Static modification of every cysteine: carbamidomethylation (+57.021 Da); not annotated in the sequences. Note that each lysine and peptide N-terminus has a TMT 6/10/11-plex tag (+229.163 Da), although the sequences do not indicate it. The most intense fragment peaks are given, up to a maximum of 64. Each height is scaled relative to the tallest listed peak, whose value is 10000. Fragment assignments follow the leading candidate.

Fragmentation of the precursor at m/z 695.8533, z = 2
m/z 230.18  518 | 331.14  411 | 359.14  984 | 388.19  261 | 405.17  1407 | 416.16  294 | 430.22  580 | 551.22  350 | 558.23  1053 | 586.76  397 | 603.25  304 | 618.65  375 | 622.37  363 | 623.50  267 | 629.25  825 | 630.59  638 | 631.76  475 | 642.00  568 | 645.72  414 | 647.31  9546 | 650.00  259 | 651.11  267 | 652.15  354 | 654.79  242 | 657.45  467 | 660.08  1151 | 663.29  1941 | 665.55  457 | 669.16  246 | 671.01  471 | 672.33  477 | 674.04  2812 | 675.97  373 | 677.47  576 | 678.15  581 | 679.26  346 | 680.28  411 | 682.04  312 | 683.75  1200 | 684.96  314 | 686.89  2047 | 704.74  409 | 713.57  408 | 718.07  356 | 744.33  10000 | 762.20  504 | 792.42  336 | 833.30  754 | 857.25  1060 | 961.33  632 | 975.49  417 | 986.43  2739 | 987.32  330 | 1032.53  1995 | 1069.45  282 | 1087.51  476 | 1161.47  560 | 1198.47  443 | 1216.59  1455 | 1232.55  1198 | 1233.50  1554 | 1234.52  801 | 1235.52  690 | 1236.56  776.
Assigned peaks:
m/z 405.17: y3 +TER
m/z 647.31: y5 +IE
m/z 833.30: y7 +AD
m/z 961.33: y8 +Q
m/z 1032.53: y9 +A
m/z 359.14: b1 +E
m/z 430.22: b2 +A
m/z 558.23: b3 +Q
m/z 629.25: b4 +A
m/z 744.33: b5 +D
m/z 857.25: b6 +I
m/z 986.43: b7 +E
m/z 1087.51: b8 +T
m/z 1216.59: b9 +E
m/z 388.19: y3-NH3
m/z 1069.45: b8-H2O
m/z 1198.47: b9-H2O
m/z 331.14: a1
m/z 686.89: precursor-H2O++
m/z 987.32: b7 isotope
Candidate: EAQADIETER, 99%
Precursor mass error: -1.3 ppm
Matched intensity: 59%
Cleavages seen: 9 of 9
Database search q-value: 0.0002
Neutral mass: 1389.692 Da
Order not shown by the fragments: none

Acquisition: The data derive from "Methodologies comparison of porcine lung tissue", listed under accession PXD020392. Origin (species): Sus scrofa domesticus. Recorded for this sample: material: lung tissue; tmt mix: control and hydrogen sulfide inhalation lung samples; fraction: fraction 4. The peptides result from digestion with trypsin. MS instrument: Orbitrap Fusion Lumos | fragmentation: CID. Fragments were measured at unit resolution, so match them within 0.5 m/z.